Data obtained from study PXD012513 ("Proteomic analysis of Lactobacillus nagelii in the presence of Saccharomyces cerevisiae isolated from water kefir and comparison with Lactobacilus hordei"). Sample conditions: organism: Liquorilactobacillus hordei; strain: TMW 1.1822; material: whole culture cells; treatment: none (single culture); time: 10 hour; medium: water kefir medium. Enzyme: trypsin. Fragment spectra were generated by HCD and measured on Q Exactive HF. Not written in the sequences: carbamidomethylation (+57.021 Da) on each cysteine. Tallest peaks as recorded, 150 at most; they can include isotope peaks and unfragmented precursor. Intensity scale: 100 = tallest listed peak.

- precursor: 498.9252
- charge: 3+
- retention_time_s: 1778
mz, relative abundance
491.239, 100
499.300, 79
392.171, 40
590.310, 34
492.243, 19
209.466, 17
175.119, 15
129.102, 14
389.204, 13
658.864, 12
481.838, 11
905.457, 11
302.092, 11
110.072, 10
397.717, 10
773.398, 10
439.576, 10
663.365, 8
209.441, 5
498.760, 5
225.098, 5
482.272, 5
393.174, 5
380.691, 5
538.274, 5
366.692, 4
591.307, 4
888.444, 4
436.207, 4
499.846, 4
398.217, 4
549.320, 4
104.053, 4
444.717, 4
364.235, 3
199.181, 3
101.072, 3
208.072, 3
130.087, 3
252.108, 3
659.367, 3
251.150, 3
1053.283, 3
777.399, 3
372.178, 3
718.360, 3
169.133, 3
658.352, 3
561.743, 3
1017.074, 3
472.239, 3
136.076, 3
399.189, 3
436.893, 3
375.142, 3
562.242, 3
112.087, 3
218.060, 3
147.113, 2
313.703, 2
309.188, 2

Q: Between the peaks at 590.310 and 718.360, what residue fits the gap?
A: The gap amounts to 128.050; the matching residue is glutamine (Q) at residue mass 128.059.

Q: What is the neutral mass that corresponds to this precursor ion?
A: 1493.754 Da, i.e. (m/z − 1.00728) × 3.

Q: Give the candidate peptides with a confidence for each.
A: IIHNANNQVVGCR (confidence 0.99)

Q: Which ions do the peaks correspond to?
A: imm Q 101.072, imm H 110.072, imm R-NH3 112.087, y1 175.119, a2 199.181, int(GC) 218.060, int(IH) 251.150, int(HN) 252.108, b3 364.235, y3-NH3 375.142, b7-NH3²⁺ 380.691, b7²⁺ 389.204, y3 392.171, y3 iso1 393.174, b8-NH3²⁺ 444.717, y4 491.239, y4 iso1 492.243, b5 549.320, y5 590.310, b6 663.365, y6 718.360, b7 777.399, b8-NH3 888.444, b8 905.457

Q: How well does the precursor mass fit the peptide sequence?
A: The theoretical value, m/z 498.9247, yields a relative error of +1.1 ppm.

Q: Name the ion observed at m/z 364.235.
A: m/z 364.235 is due to b3, that is, the first 3 residues (IIH), charge 1+.